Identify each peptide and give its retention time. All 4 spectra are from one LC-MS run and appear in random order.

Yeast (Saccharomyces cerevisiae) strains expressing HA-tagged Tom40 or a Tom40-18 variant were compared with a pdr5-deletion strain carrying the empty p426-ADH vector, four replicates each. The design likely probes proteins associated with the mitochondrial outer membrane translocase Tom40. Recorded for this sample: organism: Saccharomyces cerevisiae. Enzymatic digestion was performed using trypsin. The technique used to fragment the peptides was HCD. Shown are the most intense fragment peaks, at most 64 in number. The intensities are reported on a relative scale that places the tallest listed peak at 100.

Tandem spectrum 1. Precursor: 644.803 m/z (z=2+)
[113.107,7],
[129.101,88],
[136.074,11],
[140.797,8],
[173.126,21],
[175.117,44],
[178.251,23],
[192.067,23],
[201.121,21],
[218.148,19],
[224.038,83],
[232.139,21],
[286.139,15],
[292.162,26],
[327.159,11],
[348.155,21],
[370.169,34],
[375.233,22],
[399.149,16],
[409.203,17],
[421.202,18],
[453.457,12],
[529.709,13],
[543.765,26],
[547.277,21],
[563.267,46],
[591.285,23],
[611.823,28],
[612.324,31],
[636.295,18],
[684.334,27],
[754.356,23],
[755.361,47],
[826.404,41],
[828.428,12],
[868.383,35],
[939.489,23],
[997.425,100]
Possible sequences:
- YKENYMVEGR	99%
Peaks accounted for:
136.074	Y immonium
175.117	y1
232.139	y2
286.139	int VEG
292.162	b2
421.202	b3
563.267	y9²⁺
591.285	y5
636.295	parent-NH3²⁺
754.356	y6
868.383	y7
997.425	y8
Retention time: 58.4 min

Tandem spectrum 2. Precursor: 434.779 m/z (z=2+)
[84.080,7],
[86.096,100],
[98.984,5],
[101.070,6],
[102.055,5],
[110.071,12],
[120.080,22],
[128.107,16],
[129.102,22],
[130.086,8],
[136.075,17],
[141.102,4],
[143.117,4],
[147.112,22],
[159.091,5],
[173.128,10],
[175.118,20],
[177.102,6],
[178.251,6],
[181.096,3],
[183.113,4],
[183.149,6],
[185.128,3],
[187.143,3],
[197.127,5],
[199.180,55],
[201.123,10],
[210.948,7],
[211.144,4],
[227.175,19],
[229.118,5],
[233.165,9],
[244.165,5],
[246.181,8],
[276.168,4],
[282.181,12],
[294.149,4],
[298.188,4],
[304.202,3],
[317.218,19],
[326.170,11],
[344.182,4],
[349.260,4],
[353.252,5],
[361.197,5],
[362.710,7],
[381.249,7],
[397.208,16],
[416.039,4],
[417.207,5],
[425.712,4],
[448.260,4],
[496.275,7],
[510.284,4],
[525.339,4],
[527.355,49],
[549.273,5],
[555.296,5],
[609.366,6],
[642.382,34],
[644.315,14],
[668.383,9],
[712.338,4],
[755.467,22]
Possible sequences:
- ILDPIAVK	98%
Peaks accounted for:
84.080	K-NH3 immonium
86.096	L/I immonium
129.102	y1-H2O
130.086	y1-NH3
147.112	y1
183.149	int PI-CO
185.128	int IA
199.180	a2
201.123	int LD-CO
211.144	int PI
227.175	b2
229.118	int LD
246.181	y2
282.181	int PIA
317.218	y3
326.170	int LDP
381.249	int PIAV
397.208	int DPIA
527.355	y5
642.382	y6
755.467	y7
Retention time: 78.9 min

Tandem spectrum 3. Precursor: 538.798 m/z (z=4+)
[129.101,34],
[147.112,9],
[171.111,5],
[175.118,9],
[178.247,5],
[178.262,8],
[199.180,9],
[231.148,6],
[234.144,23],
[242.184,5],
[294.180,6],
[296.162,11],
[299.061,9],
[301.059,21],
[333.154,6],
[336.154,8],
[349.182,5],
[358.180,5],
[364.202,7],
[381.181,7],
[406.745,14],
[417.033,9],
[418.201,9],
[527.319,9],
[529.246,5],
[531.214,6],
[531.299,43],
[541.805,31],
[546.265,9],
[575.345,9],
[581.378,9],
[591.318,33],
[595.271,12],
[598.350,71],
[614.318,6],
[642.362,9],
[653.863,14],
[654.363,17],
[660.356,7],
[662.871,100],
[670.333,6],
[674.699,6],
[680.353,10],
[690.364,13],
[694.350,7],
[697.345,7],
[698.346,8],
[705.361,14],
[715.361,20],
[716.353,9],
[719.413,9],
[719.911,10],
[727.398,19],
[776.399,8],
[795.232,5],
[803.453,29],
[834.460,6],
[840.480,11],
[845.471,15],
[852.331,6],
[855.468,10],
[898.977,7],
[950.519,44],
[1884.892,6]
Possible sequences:
- LNKEETIELARPVLQQDR	99%
Peaks accounted for:
175.118	y1
349.182	b6-H2O²⁺
358.180	b6²⁺
418.201	y3
541.805	y9²⁺
546.265	y4
598.350	y10²⁺
614.318	b5
642.362	y16³⁺
653.863	y11-H2O²⁺
654.363	y11-NH3²⁺
662.871	y11²⁺
697.345	b6-H2O
698.346	b6-NH3
715.361	b6
719.413	y12²⁺
719.911	y12²⁺ isotope
834.460	y14²⁺
855.468	y7
898.977	y15²⁺
Retention time: 75.8 min

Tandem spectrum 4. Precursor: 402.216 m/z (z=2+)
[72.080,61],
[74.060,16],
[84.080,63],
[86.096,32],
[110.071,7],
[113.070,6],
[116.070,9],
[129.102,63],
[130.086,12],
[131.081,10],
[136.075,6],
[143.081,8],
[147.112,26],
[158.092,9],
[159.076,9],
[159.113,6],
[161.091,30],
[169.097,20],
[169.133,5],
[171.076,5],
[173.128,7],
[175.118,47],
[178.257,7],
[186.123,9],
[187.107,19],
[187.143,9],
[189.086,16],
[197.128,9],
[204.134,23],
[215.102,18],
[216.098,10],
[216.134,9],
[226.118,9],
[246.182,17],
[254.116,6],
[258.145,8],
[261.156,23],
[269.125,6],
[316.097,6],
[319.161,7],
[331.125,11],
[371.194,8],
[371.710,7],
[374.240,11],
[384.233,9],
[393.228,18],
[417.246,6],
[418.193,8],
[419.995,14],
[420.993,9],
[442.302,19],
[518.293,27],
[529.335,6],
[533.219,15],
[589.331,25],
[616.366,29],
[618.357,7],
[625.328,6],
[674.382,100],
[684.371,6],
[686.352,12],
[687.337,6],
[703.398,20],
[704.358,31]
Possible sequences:
- VDTNLNK	95%
Peaks accounted for:
72.080	V immonium
74.060	T immonium
84.080	K-NH3 immonium
86.096	L/I immonium
129.102	y1-H2O
130.086	y1-NH3
147.112	y1
187.107	a2
215.102	b2
261.156	y2
331.125	int DTN
374.240	y3
589.331	y5
686.352	y6-H2O
687.337	y6-NH3
704.358	y6
Retention time: 43.6 min